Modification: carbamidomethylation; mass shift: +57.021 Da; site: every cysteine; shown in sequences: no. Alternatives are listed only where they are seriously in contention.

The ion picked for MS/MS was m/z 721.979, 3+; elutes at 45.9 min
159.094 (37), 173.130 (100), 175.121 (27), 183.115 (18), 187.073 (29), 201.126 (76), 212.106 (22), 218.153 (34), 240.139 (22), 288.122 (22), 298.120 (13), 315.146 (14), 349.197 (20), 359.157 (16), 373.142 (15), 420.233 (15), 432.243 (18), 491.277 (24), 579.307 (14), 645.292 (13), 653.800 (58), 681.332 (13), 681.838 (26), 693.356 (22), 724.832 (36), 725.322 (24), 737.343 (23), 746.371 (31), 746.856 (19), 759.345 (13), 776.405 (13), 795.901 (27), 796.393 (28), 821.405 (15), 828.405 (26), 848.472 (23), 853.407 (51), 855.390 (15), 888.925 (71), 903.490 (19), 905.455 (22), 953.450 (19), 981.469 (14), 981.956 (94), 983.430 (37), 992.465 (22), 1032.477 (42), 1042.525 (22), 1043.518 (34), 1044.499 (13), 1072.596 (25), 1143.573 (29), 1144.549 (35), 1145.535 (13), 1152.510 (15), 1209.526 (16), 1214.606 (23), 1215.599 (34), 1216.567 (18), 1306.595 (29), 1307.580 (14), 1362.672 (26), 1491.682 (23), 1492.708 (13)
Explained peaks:
175.121 y1
432.243 y3
579.307 y4
693.356 y5
821.405 y6
992.465 y8
1152.510 y9
1209.526 y10
1306.595 y11
653.800 y11^2
759.345 y13^2
645.292 y11-NH3^2
159.094 W immonium
Plausible peptides:
1. GDWQCPNPGCGNQNFAWR (prob. 99%)
Molecular formula: C92H126N30O28S2; Calculated monoisotopic mass: 2162.8799 Da; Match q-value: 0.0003; Protein: RNA-binding protein EWS (EWSR1, Q01844); Position in protein: 520-537; Termini: one end was not made by the enzyme; Residues the ladder does not order: G1-C5, P6-N7, G11-N12, A16-W17

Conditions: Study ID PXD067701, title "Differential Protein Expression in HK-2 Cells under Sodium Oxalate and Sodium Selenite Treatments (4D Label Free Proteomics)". Source species: Homo sapiens. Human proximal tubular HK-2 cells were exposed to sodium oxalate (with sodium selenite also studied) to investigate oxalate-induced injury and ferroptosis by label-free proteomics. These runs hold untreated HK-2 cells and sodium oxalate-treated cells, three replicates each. Sample conditions: strain: HK-2; material: cells; treatment: sodium oxalate. The protease here was trypsin. The fragmentation method was HCD, and the measurements were made on Q Exactive.